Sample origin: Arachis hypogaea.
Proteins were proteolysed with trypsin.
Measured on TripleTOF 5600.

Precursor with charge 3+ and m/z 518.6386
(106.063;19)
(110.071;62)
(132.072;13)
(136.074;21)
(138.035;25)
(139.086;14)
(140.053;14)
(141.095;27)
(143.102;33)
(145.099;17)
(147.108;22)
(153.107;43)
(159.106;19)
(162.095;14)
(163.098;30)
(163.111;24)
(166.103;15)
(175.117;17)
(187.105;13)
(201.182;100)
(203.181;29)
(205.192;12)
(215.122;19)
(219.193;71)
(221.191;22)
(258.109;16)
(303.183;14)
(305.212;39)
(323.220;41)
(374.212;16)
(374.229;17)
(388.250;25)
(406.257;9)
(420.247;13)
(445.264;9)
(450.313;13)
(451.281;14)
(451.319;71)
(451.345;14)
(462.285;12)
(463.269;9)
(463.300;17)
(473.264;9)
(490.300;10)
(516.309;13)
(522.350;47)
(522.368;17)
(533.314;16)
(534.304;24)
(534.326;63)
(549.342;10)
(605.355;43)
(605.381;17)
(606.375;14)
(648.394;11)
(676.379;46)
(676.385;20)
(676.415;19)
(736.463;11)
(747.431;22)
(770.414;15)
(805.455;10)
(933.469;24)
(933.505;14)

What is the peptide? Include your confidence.
[iTRAQ8plex]-SAAAAAADVAK[iTRAQ8plex] (prob. 99%)

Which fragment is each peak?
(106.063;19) ?
(110.071;62) ?
(132.072;13) ?
(136.074;21) ?
(138.035;25) ?
(139.086;14) ?
(140.053;14) ?
(141.095;27) ?
(143.102;33) ?
(145.099;17) ?
(147.108;22) ?
(153.107;43) ?
(159.106;19) ?
(162.095;14) ?
(163.098;30) ?
(163.111;24) ?
(166.103;15) ?
(175.117;17) ?
(187.105;13) ?
(201.182;100) ?
(203.181;29) ?
(205.192;12) ?
(215.122;19) ?
(219.193;71) ?
(221.191;22) ?
(258.109;16) internal-AAD
(303.183;14) ?
(305.212;39) tag ion
(323.220;41) ?
(374.212;16) ?
(374.229;17) ?
(388.250;25) ?
(406.257;9) ?
(420.247;13) ?
(445.264;9) b_2-H2O
(450.313;13) ?
(451.281;14) ?
(451.319;71) y_1
(451.345;14) ?
(462.285;12) ?
(463.269;9) ?
(463.300;17) ?
(473.264;9) ?
(490.300;10) ?
(516.309;13) b_3-H2O
(522.350;47) y_2
(522.368;17) ?
(533.314;16) ?
(534.304;24) ?
(534.326;63) b_3
(549.342;10) ?
(605.355;43) b_4
(605.381;17) ?
(606.375;14) ?
(648.394;11) a_5
(676.379;46) ?
(676.385;20) b_5
(676.415;19) ?
(736.463;11) y_4
(747.431;22) b_6
(770.414;15) ?
(805.455;10) ?
(933.469;24) ?
(933.505;14) b_8